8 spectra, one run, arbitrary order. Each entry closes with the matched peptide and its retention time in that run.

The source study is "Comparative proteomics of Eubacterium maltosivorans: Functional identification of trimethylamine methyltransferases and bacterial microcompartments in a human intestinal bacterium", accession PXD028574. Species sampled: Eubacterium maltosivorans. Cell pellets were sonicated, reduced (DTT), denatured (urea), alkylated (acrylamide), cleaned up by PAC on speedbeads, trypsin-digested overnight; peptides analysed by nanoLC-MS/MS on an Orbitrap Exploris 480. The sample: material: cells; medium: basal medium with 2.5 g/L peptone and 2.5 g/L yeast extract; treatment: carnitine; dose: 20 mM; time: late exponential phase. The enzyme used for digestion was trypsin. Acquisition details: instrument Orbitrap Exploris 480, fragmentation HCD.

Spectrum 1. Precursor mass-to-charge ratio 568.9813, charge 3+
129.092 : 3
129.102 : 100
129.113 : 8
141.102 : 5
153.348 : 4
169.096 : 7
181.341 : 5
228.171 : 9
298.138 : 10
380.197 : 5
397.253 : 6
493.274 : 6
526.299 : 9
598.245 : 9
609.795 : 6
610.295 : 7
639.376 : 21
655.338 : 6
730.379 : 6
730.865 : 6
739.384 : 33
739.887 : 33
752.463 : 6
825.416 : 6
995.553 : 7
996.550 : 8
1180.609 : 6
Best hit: VKPAENADQILEHLK [99%]
Peak assignments: 397.253 y(3), 526.299 y(4), 639.376 y(5), 752.463 y(6), 995.553 y(8), 1180.609 y(10), 655.338 y(11) 2+, 739.384 y(13) 2+, 228.171 b(2), 825.416 b(8), 129.102 y(1)-H2O, 730.379 y(13)-H2O 2+, 730.865 y(13)-NH3 2+, 298.138 internal-PAE, 493.274 internal-ILEH, 598.245 internal-PAENAD, 739.887 y(13) 2+ iso1, 996.550 y(8) iso1
RT (min): 25.6

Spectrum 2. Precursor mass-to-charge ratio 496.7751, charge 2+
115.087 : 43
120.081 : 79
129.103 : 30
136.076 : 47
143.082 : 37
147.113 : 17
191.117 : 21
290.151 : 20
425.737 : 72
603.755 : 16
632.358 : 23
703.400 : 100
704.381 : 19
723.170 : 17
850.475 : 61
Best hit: AAFAEKIDK [99%]
Peak assignments: 147.113 y(1), 632.358 y(5), 703.400 y(6), 850.475 y(7), 425.737 y(7) 2+, 143.082 b(2), 290.151 b(3), 129.103 y(1)-H2O, 115.087 a(2), 120.081 imm(F)
RT (min): 8.9

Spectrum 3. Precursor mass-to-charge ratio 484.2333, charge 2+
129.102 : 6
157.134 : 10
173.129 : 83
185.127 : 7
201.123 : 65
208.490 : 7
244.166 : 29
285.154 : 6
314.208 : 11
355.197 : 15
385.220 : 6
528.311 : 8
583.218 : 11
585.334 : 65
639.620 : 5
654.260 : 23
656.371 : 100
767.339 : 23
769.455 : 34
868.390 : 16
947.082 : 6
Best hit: VTLACTECK [99%]
Peak assignments: 583.218 y(5), 654.260 y(6), 767.339 y(7), 868.390 y(8), 201.123 b(2), 314.208 b(3), 129.102 y(1)-H2O, 173.129 a(2), 157.134 internal-LA-CO, 185.127 internal-LA
RT (min): 13.2

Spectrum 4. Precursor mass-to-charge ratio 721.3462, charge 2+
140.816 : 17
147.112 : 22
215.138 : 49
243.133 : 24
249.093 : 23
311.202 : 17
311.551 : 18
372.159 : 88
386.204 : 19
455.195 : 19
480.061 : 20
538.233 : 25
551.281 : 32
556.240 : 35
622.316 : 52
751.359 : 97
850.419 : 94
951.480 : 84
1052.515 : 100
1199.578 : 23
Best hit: ELM(+15.99)TTVEAFQEK [99%]
Peak assignments: 147.112 y(1), 551.281 y(4), 622.316 y(5), 751.359 y(6), 850.419 y(7), 951.480 y(8), 1052.515 y(9), 243.133 b(2), 386.204 y(3)-H2O, 372.159 b(3)-H2O, 215.138 a(2)
RT (min): 20.9

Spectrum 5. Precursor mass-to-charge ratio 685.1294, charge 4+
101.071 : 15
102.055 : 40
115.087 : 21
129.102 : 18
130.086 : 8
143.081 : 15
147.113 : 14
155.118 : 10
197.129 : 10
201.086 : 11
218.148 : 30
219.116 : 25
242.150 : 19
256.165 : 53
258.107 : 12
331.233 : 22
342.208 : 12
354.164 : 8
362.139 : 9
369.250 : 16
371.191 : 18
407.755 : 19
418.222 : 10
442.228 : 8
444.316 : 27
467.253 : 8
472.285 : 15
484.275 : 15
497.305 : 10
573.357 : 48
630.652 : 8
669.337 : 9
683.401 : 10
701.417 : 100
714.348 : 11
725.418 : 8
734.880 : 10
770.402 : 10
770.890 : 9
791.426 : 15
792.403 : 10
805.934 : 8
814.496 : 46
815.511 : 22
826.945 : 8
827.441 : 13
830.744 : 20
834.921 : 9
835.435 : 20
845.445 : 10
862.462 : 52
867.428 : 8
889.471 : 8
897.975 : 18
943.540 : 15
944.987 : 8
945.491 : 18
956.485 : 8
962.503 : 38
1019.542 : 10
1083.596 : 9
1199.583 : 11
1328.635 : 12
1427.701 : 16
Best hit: AAILQVEKDNKVELGDAEIQEIIAK [99%]
Peak assignments: 147.113 y(1), 218.148 y(2), 331.233 y(3), 444.316 y(4), 573.357 y(5), 701.417 y(6), 814.496 y(7), 407.755 y(7) 2+, 943.540 y(8), 472.285 y(8) 2+, 143.081 b(2), 256.165 b(3), 369.250 b(4), 497.305 b(5), 725.418 b(7), 862.462 b(16) 2+, 897.975 b(17) 2+, 962.503 b(18) 2+, 129.102 y(1)-H2O, 130.086 y(1)-NH3, 683.401 y(6)-H2O, 342.208 y(6)-H2O 2+, 889.471 b(17)-NH3 2+, 115.087 a(2), 201.086 internal-AE, 242.150 internal-LQ, 258.107 internal-QE, 371.191 internal-EIQ, 442.228 internal-AEIQ, 484.275 internal-IQEI, 101.071 imm(Q), 102.055 imm(E)
RT (min): 33.2

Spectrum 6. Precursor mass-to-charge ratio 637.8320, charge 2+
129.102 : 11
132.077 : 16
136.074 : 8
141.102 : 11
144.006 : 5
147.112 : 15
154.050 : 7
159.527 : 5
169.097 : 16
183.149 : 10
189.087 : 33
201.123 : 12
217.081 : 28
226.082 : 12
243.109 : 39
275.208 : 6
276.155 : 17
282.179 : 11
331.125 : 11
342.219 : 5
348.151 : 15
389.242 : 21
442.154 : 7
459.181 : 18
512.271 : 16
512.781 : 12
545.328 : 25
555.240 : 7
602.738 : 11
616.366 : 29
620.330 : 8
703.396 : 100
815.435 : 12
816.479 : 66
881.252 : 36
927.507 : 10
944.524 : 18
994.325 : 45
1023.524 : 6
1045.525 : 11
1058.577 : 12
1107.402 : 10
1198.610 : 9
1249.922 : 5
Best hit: SENQLSAGVLEK [99%]
Peak assignments: 147.112 y(1), 276.155 y(2), 389.242 y(3), 545.328 y(5), 616.366 y(6), 703.396 y(7), 816.479 y(8), 1058.577 y(10), 217.081 b(2), 331.125 b(3), 459.181 b(4), 129.102 y(1)-H2O, 927.507 y(9)-NH3, 442.154 b(4)-NH3, 555.240 b(5)-NH3, 189.087 a(2), 201.123 internal-LS, 243.109 internal-NQ
RT (min): 16.9

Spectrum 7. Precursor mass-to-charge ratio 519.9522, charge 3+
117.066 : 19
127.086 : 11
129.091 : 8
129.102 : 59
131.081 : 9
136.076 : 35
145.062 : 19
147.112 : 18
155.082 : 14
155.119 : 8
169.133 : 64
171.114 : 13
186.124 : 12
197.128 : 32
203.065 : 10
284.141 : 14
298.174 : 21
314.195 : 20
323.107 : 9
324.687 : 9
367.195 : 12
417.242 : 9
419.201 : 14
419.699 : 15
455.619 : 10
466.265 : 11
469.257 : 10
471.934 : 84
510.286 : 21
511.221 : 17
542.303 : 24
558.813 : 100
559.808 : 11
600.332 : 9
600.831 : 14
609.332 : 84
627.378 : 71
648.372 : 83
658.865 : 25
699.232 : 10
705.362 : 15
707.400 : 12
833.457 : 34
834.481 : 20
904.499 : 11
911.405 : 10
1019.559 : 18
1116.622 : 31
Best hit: SGPVTPWGKPALGYK [99%]
Peak assignments: 147.112 y(1), 367.195 y(3), 648.372 y(6), 324.687 y(6) 2+, 417.242 y(8) 2+, 1019.559 y(9), 510.286 y(9) 2+, 1116.622 y(10), 558.813 y(10) 2+, 609.332 y(11) 2+, 658.865 y(12) 2+, 707.400 y(13) 2+, 471.934 y(13) 3+, 145.062 b(2), 129.102 y(1)-H2O, 600.332 y(11)-H2O 2+, 600.831 y(11)-NH3 2+, 117.066 a(2), 127.086 internal-GP-CO, 155.082 internal-GP, 169.133 internal-PV-CO, 171.114 internal-LG, 186.124 internal-GK, 197.128 internal-PV, 284.141 internal-PW, 298.174 internal-PVT, 469.257 internal-PWGK, 136.076 imm(Y)
RT (min): 22.7

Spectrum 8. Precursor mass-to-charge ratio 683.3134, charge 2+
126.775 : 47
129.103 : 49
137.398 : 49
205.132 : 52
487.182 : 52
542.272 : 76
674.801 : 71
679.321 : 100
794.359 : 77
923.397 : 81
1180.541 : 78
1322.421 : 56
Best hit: GQEKEDHYFGR [99%]
Peak assignments: 542.272 y(4), 679.321 y(5), 794.359 y(6), 923.397 y(7), 1180.541 y(9), 674.801 parent-NH3 2+
RT (min): 7.7